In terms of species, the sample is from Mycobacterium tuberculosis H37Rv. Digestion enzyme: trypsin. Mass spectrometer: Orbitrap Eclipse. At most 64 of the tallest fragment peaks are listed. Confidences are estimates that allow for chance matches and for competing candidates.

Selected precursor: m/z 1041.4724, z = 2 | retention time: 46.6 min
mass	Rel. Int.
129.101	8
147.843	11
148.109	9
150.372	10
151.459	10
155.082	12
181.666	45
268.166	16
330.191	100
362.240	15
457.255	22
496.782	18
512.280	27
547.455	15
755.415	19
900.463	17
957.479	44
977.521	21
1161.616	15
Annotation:
512.280: y4
900.463: y7 +PYQ
957.479: y8 +G
129.101: y1-H2O
155.082: b2-H2O
268.166: b3-H2O
Ranked matches:
  ATISNC[Carbamidomethyl]SNNYGPYQHVEK, probability 0.60